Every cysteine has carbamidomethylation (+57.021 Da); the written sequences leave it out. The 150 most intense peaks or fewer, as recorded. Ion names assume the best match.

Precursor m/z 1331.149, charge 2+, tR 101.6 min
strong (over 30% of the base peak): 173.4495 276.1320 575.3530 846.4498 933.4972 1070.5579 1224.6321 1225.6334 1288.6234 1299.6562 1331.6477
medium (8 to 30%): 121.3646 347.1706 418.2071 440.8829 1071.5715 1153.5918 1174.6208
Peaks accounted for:
575.3530 y5
1070.5579 y10
1225.6334 y12-CH4SO iso1
276.1320 b2
1224.6321 y12-CH4SO
1288.6234 y12
933.4972 y9
1153.5918 y11-CH4SO
418.2071 b4
347.1706 b3
Best hit: FQAAYSLTYNTIAM[+15.9949]HSGVDTSVLR 90%
Molecular formula: C117H181N31O38S
Calculated monoisotopic mass: 2660.2905 Da
Bond coverage: 7 of 23
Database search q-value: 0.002
Protein match: Sestrin-2 (SESN2, P58004)
Species: Homo sapiens
Neutral mass: 2660.283 Da
Residues the ladder does not order: F1-Q2, Y5-I12, A13-M14, S16-D19, T20-R24

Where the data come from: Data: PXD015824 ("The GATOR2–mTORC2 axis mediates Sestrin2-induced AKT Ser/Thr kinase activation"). The sample analysed here came from Homo sapiens. Recorded for this sample: strain: HepG2; material: cell lysate; extract: anti-Flag pull-down; time: 24 h after adenovirus. Peptides were produced with trypsin as the protease. MS2 spectra: HCD, acquired on Orbitrap Fusion.